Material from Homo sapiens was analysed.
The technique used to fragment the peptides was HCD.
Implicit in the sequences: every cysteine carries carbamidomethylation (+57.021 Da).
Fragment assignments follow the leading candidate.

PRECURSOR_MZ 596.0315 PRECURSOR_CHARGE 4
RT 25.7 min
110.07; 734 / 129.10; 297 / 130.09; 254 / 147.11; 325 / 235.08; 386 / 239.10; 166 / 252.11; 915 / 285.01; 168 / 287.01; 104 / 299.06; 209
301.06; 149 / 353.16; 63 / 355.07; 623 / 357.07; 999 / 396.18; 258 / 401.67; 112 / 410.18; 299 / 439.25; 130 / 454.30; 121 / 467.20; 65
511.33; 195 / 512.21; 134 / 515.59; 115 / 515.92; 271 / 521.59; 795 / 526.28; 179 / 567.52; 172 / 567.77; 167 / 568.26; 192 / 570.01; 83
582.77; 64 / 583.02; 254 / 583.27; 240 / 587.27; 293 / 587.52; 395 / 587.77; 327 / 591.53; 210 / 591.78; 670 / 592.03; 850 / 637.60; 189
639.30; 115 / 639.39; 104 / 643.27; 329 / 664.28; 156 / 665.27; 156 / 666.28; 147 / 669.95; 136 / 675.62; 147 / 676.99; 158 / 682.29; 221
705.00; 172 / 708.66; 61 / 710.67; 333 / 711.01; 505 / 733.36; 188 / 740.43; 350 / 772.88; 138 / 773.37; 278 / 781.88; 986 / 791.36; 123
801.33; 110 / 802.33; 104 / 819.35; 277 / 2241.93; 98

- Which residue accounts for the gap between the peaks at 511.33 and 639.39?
  For a gap of 128.06, the match is glutamine (Q), with residue mass 128.06.

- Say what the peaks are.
  147.11: y1+; 454.30: y4+; 511.33: y5+; 639.39: y6+; 740.43: y7+; 439.25: y8++; 526.28: y10++; 733.36: y14++; 781.88: y15++; 521.59: y15+++; 676.99: y20+++; 710.67: y21+++; 567.52: y22++++; 252.11: b2+; 353.16: b3+; 467.20: b4+; 682.29: b7+; 819.35: b8+; 410.18: b8++; 643.27: b19+++; 675.62: b20+++; 129.10: y1-H2O+; 130.09: y1-NH3+; 772.88: y15-H2O++; 773.37: y15-NH3++; 235.08: b2-NH3+; 664.28: b7-H2O+; 665.27: b7-NH3+; 801.33: b8-H2O+; 802.33: b8-NH3+; 401.67: b8-NH3++; 791.36: a8+; 591.53: p-H2O++++; 591.78: p-NH3++++; 512.21: internal PGNQD; 110.07: immonium H; 567.77: y22++++ M+1; 592.03: p-NH3++++ M+1; 711.01: y21+++ M+1

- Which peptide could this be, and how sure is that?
  NHTNGTGHPGNQDSSHTQGPPLK (0.99)